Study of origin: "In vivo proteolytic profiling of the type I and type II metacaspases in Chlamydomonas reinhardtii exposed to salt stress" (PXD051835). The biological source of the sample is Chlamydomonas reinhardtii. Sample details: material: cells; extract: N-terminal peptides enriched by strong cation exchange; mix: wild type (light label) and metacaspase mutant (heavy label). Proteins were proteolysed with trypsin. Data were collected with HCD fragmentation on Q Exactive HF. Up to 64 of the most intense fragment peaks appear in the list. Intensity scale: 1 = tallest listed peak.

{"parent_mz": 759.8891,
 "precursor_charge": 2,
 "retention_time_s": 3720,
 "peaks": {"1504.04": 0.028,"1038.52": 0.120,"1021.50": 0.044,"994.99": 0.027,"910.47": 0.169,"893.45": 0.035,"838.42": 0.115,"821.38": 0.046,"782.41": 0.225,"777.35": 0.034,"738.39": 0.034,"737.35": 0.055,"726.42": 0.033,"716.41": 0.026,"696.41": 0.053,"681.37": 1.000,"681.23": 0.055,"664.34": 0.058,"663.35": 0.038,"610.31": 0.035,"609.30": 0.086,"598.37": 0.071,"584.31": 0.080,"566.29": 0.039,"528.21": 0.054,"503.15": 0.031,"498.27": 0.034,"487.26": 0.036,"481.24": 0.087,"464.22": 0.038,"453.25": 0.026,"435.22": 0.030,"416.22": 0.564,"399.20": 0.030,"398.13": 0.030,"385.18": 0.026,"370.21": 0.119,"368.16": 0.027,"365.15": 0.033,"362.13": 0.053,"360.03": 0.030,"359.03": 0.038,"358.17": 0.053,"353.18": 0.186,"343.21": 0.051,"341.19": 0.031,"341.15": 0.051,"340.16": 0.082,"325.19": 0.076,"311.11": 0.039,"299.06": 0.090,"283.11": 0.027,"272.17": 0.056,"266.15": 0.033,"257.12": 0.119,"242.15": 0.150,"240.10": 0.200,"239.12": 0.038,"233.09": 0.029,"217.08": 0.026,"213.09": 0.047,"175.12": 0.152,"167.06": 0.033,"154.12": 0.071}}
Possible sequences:
- (-17.03)-QQLQQQTPPAPGSR	99%
Theoretical neutral mass: 1517.7587 Da
Bonds covered: 10 of 13
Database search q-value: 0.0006
Protein match: Uncharacterized protein (CHLRE_09g401400v5, A0A2K3DCS8)
Taxon: Chlamydomonas reinhardtii
Neutral mass: 1517.764 Da
Stretches of unproven order: Q1-Q2, P11-S13
Fragment annotation:
- 175.12: y1
- 240.10: b2
- 242.15: int QL
- 257.12: int QQ
- 266.15: int PPA
- 325.19: a3
- 340.16: int QQT-H2O
- 341.19: y7++
- 353.18: b3
- 358.17: int QQT
- 370.21: int QLQ
- 385.18: int QQQ
- 399.20: y4-NH3
- 416.22: y4
- 453.25: a4
- 464.22: b4-NH3
- 481.24: b4
- 487.26: y5
- 498.27: int QLQQ
- 584.31: y6
- 609.30: b5
- 663.35: y7-H2O
- 664.34: y7-NH3
- 681.37: y7
- 737.35: b6
- 782.41: y8
- 821.38: b7-NH3
- 893.45: y9-NH3
- 910.47: y9
- 1021.50: y10-NH3
- 1038.52: y10